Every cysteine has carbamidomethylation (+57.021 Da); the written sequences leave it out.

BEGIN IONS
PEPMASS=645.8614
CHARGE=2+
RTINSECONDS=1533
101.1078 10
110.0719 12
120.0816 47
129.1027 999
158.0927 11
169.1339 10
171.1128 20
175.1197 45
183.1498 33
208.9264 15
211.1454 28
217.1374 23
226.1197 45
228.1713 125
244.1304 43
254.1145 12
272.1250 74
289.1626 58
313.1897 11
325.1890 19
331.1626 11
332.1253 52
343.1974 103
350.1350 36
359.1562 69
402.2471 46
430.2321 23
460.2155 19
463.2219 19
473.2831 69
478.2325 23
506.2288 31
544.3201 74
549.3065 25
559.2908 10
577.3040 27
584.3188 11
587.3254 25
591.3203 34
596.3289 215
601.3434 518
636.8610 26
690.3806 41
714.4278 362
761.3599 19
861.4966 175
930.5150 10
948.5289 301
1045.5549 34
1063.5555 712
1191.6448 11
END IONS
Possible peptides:
* VKDSFLGAALGGR (prob. 0.99)
Modified residues: none
Chemical formula: C57H95N17O17
Calculated mass: 1289.7092 Da
Observed mass: 1289.708 Da
Order not fixed by the main ion series: none
Peak identities:
y11 1063.5555
y7 601.3434
y8 714.4278
y10 948.5289
y12++ 596.3289
y9 861.4966
b2 228.1713
b3 343.1974
y6 544.3201
y5 473.2831
y3 289.1626
internal DSF-H2O 332.1253
immonium F 120.0816
y4 402.2471
y1 175.1197
internal KD 244.1304
b6 690.3806
internal DSF 350.1350
y11-H2O 1045.5549
b2-NH3 211.1454
b5 577.3040
p-H2O++ 636.8610
a5 549.3065
y12-H2O++ 587.3254
b4 430.2321
internal KDSF 478.2325
internal LG 171.1128
b3-H2O 325.1890
internal DSFL 463.2219
y7-NH3 584.3188
internal LGAA 313.1897
y12 1191.6448
internal KDS 331.1626
y1-NH3 158.0927
y10-H2O 930.5150
immonium K 101.1078
b5-H2O 559.2908

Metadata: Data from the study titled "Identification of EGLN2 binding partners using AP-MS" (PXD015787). Sample from Homo sapiens. The sample: material: cell lysate GST pull-down; extract: GST affinity purification, tryptic peptides. The proteins had been digested by trypsin. Measured on Q Exactive (HCD).